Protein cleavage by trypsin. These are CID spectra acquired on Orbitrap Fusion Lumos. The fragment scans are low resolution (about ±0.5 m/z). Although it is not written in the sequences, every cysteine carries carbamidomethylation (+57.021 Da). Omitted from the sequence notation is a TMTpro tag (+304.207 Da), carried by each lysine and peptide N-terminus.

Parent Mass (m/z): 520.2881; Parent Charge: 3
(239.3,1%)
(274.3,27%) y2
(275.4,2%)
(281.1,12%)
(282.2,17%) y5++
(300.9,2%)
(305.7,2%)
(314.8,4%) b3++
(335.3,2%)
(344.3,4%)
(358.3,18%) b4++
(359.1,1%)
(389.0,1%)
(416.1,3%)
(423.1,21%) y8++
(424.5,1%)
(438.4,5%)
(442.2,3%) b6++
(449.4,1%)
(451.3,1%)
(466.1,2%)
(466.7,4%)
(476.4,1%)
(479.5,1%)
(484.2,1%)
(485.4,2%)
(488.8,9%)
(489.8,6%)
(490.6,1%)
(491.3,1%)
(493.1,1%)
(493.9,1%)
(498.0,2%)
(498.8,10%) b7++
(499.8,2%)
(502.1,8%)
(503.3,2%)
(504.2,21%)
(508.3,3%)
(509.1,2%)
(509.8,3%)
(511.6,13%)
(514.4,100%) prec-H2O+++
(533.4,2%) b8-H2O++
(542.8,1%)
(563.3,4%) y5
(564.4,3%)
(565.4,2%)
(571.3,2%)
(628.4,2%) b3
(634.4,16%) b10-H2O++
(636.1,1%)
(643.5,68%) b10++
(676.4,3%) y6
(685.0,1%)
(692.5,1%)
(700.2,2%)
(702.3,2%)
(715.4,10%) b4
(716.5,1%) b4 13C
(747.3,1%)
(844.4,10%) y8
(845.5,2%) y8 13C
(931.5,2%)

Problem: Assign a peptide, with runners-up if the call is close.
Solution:
* VSHSPALSSDVR, 0.99

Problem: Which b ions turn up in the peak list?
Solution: b3, b4, b6, b7 and b10.

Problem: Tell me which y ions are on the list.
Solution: y2, y5, y6 and y8.

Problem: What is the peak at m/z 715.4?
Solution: The peak at m/z 715.4 comes from b4, that is, the first 4 residues (VSHS), charge 1+.